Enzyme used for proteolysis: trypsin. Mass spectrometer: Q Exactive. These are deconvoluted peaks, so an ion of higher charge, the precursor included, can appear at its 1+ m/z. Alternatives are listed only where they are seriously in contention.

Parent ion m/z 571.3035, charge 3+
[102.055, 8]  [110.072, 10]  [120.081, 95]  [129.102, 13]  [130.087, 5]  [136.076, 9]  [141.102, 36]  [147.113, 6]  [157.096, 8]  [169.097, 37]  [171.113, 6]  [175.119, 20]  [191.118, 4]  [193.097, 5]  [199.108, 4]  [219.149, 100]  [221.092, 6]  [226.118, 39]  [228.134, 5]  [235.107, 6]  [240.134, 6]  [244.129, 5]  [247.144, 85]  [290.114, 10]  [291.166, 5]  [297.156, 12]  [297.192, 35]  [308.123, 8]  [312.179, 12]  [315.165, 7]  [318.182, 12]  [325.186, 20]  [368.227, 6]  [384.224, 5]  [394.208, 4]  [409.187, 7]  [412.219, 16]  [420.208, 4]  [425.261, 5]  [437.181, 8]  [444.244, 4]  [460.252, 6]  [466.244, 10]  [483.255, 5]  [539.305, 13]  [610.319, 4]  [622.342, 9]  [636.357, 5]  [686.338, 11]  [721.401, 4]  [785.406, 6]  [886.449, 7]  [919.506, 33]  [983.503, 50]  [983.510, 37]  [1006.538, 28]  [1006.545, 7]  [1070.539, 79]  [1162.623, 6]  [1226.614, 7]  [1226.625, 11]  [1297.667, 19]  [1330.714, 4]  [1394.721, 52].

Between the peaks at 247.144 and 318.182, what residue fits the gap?
Observed 71.038, residue mass 71.037, matched to alanine (A).

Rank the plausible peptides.
VFAPAGVSPTVM(+15.99)NLHR [secure, 99%]

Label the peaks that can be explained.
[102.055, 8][unknown]  [110.072, 10][imm(H)]  [120.081, 95][imm(F)]  [129.102, 13][int. GV-CO]  [130.087, 5][unknown]  [136.076, 9][unknown]  [141.102, 36][int. AP-CO]  [147.113, 6][unknown]  [157.096, 8][int. GV]  [169.097, 37][int. AP]  [171.113, 6][int. PT-CO]  [175.119, 20][y_1]  [191.118, 4][unknown]  [193.097, 5][unknown]  [199.108, 4][int. PT]  [219.149, 100][a_2]  [221.092, 6][unknown]  [226.118, 39][int. PAG]  [228.134, 5][int. NL]  [235.107, 6][unknown]  [240.134, 6][int. APA]  [244.129, 5][int. GVS]  [247.144, 85][b_2]  [290.114, 10][unknown]  [291.166, 5][unknown]  [297.156, 12][int. APAG]  [297.192, 35][unknown]  [308.123, 8][unknown]  [312.179, 12][y_2]  [315.165, 7][int. AGVS]  [318.182, 12][b_3]  [325.186, 20][int. PAGV]  [368.227, 6][unknown]  [384.224, 5][unknown]  [394.208, 4][unknown]  [409.187, 7][unknown]  [412.219, 16][int. PAGVS]  [420.208, 4][unknown]  [425.261, 5][y_3]  [437.181, 8][unknown]  [444.244, 4][unknown]  [460.252, 6][unknown]  [466.244, 10][unknown]  [483.255, 5][y_8-H2O 2+]  [539.305, 13][y_4]  [610.319, 4][unknown]  [622.342, 9][y_5-CH4SO]  [636.357, 5][unknown]  [686.338, 11][y_5]  [721.401, 4][unknown]  [785.406, 6][y_6]  [886.449, 7][y_7]  [919.506, 33][y_8-CH4SO]  [983.503, 50][unknown]  [983.510, 37][y_8]  [1006.538, 28][unknown]  [1006.545, 7][y_9-CH4SO]  [1070.539, 79][y_9]  [1162.623, 6][unknown]  [1226.614, 7][unknown]  [1226.625, 11][y_11]  [1297.667, 19][y_12]  [1330.714, 4][y_13-CH4SO]  [1394.721, 52][y_13].

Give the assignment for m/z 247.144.
The peak at m/z 247.144 is assigned to b_2, which represents the first 2 residues (VF), charge 1+.